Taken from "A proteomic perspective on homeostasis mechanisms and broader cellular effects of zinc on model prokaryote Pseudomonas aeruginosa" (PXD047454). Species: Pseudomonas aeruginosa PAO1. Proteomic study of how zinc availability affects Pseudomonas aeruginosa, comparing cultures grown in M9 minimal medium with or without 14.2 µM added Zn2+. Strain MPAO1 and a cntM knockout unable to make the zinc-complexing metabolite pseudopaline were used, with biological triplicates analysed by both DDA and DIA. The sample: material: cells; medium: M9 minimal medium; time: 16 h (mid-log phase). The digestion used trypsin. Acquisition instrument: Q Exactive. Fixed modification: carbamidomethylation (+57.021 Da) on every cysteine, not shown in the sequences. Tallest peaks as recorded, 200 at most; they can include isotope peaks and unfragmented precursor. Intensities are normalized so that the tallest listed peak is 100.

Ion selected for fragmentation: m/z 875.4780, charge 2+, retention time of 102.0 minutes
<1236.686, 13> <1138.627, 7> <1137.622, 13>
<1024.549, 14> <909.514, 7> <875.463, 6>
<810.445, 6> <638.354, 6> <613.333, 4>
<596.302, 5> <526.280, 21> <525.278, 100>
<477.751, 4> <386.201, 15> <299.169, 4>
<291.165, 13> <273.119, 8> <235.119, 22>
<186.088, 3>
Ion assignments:
- y3 +SGK, 291.165
- y5 +PH, 525.278
- y6 +I, 638.354
- y8 +TA, 810.445
- y9 +V, 909.514
- y10 +D, 1024.549
- y11 +I, 1137.622
- y12 +V, 1236.686
- b4, 386.201
- b6 +QV, 613.333
- b6-NH3, 596.302
- int NA, 186.088
- int PH, 235.119
- int SNA, 273.119
- int AQV, 299.169
- y5 13C, 526.280
- y11 13C, 1138.627
Sequence: LSNAQVIDVTAIPHSGK
Confidence: very strong, 99%
Chemical formula: C76H128N22O25; Mass error: -0.4 ppm; Intensity explained: 96%; Protein match: Transcription elongation factor GreA (greA, Q9HV46); Location: 69-85; Precursor neutral mass: 1748.941 Da; Order not fixed by the main ion series: L1-A4, T10-A11, P13-H14, S15-K17